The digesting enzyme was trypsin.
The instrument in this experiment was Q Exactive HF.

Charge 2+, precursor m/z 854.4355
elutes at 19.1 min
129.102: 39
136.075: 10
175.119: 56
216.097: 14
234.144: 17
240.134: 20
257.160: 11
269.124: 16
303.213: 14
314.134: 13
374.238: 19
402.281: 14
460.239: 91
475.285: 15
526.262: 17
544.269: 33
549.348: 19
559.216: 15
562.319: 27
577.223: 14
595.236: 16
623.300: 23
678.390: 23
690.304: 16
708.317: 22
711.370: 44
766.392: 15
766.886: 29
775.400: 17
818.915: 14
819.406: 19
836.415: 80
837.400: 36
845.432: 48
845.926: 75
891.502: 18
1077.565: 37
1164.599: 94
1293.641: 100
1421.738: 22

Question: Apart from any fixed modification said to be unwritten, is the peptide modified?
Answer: No modification to report.

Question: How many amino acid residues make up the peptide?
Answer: It has 15 residues.

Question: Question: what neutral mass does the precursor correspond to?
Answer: In daltons, 1706.856, from (m/z − 1.00728) × 2.

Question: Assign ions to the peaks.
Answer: y1 = 175.119 | y2 = 303.213 | y3 = 402.281 | y4 = 549.348 | y5 = 678.390 | y7 = 891.502 | y9 = 1077.565 | y10 = 1164.599 | y11 = 1293.641 | y12 = 1421.738 | y12++ = 711.370 | y13++ = 775.400 | y14++ = 818.915 | b5 = 544.269 | y13-H2O++ = 766.392 | y13-NH3++ = 766.886 | b3-H2O = 269.124 | b5-H2O = 526.262 | precursor-H2O++ = 845.432 | precursor-NH3++ = 845.926 | int(SQ) = 216.097 | int(QK) = 257.160

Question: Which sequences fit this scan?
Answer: ASQKESGENVEFVKR - 99%

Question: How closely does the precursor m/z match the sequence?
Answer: The mass error is -1.4 ppm, as the calculated m/z is 854.4367.